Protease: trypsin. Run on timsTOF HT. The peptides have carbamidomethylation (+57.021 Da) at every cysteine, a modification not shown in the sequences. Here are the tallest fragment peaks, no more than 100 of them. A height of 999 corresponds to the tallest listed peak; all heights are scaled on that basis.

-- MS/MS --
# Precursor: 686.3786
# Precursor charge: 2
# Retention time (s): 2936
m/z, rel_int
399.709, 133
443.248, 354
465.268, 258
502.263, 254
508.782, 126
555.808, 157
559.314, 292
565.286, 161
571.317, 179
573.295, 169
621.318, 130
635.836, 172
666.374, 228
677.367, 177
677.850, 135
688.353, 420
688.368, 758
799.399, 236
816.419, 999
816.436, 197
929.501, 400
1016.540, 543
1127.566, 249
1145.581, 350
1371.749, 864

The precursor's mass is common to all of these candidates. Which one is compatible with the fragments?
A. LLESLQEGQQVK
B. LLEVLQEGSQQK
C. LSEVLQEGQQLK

Final answer: A, LLESLQEGQQVK. Ion matches (b and y): 9 for A, 4 for B and 0 for C.

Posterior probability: 0.99
Peak annotations:
- y7-H2O++, 399.709
- b4, 443.248
- y9++, 508.782
- y5, 559.314
- y10++, 573.295
- y11-NH3++, 621.318
- b6-H2O, 666.374
- p-H2O++, 677.367
- y6, 688.368
- y7-NH3, 799.399
- y7, 816.419
- y8, 929.501
- y9, 1016.540
- y10-H2O, 1127.566
- y10, 1145.581
- p, 1371.749